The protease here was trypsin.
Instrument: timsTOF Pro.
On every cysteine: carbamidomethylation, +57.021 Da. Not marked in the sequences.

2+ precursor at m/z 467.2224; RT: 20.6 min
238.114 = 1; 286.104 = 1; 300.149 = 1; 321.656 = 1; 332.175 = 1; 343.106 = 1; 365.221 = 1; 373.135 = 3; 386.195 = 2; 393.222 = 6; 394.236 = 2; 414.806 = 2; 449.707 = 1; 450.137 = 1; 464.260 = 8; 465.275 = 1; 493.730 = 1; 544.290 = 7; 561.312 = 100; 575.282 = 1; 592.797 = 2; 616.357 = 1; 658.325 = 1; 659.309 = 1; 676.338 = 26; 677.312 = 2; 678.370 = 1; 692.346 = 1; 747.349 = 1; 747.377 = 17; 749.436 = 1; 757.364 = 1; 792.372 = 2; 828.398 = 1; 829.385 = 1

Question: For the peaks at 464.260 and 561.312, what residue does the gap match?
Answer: The observed gap, 97.052, agrees with the residue mass of proline (P), 97.053.

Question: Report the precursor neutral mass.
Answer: 932.430 Da, i.e. (m/z − 1.00728) × 2.

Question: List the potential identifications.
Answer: DAADPAFAR - high

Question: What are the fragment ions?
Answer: y5 (561.312) | y6 (676.338) | y7 (747.377) | y4 (464.260) | y5-17 (544.290) | y3 (393.222) | b4 (373.135) | y6-17 (659.309) | y6-18 (658.325)

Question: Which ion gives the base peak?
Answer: m/z 561.312 is y5: the last 5 residues (PAFAR), charge 1+.